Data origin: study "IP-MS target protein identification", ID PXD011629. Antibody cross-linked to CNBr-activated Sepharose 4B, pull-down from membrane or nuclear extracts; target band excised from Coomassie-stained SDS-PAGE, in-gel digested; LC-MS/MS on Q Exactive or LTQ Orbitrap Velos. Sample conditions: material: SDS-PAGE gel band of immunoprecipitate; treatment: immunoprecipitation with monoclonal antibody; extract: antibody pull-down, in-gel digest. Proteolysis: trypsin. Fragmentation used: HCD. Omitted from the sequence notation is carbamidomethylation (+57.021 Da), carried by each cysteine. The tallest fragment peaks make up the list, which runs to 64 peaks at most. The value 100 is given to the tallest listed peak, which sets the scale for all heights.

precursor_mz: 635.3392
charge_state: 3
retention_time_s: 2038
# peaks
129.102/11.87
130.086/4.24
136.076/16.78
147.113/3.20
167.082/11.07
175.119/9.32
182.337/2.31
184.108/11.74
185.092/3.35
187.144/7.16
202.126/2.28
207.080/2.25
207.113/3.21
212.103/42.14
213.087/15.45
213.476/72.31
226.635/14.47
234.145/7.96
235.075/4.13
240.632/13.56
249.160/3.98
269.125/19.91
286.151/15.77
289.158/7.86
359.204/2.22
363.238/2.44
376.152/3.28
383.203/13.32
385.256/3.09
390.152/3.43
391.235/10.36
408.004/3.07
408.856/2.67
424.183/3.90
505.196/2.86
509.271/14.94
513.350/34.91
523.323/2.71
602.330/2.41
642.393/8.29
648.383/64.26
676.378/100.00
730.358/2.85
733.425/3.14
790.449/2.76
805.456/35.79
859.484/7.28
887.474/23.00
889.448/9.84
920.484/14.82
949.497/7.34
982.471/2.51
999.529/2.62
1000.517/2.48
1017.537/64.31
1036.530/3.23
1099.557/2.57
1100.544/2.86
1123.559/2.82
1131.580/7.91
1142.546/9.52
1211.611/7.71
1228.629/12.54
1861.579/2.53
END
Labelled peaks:
129.102 → y(1)-H2O
130.086 → y(1)-NH3
136.076 → imm(Y)
147.113 → y(1)
184.108 → internal-PN-CO
185.092 → internal-PD-CO
212.103 → internal-PN
213.087 → internal-PD
240.632 → b(4)++
269.125 → b(2)-NH3
286.151 → b(2)
289.158 → b(5)++
376.152 → internal-PDY
383.203 → b(3)
391.235 → internal-PPPV
424.183 → internal-PNPD
505.196 → internal-PDYE
509.271 → y(8)++
513.350 → y(4)
602.330 → internal-PPPVPN
642.393 → y(5)
648.383 → a(6)
676.378 → b(6)
805.456 → y(6)
859.484 → a(8)
887.474 → b(8)
920.484 → y(7)
999.529 → y(8)-H2O
1000.517 → y(8)-NH3
1017.537 → y(8)
1099.557 → b(10)
1131.580 → y(9)
1211.611 → y(10)-NH3
1228.629 → y(10)
Candidates: {"ERPPPVPNPDYEPIRK": "99%"}
Modifications: none
Molecular formula: C86H134N24O25
Calculated monoisotopic mass: 1902.9952 Da
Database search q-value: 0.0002
Protein: T-cell surface glycoprotein CD3 epsilon chain (CD3E, P07766)
Position in protein: 178-193
Residues whose order the peaks leave open: E1-R2, P13-R15